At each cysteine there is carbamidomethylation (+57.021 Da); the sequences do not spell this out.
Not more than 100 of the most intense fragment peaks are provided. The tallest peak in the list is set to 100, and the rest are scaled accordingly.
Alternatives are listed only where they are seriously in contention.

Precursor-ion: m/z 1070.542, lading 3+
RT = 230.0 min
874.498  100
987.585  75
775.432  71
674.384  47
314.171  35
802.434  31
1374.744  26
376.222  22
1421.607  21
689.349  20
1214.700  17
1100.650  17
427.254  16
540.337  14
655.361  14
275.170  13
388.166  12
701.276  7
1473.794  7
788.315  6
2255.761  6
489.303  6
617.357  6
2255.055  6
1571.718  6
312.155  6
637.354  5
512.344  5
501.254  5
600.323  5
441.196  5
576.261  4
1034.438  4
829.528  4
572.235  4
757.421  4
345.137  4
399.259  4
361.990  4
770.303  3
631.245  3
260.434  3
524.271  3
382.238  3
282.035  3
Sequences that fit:
1. LAELLDFPVDEMESFVCNLIVTGQITGAK | 99%
Modifications: only the fixed ones
Chemical formula: C143H229N33O46S2
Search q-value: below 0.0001
Protein's organism: Caenorhabditis elegans
Matched peaks: y3 = 275.17, PVD internal = 312.16, b3 = 314.17, y4 = 376.22, CNL internal = 388.17, a4 = 399.26, b4 = 427.25, PVDE internal = 441.20, y5 = 489.30, a5 = 512.34, b5 = 540.34, PVDEM internal = 572.24, y6 = 617.36, b6-H2O = 637.35, b6 = 655.36, y7 = 674.38, PVDEME internal = 701.28, y8-H2O = 757.42, y8 = 775.43, b7 = 802.43, y9 = 874.50, y10 = 987.59, y11 = 1100.65, y12 = 1214.70, y13 = 1374.74, y14 = 1473.79, b14-H2O = 1571.72

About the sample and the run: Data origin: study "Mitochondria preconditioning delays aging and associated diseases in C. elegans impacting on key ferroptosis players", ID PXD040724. Taxon: Caenorhabditis elegans. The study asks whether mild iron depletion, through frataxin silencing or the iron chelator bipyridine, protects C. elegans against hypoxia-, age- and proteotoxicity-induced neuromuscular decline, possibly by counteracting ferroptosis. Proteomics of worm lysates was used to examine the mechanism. Experimental condition: material: whole worms; extract: tryptic digest of worm lysate. Peptides were generated by digestion with trypsin. Run on Q Exactive.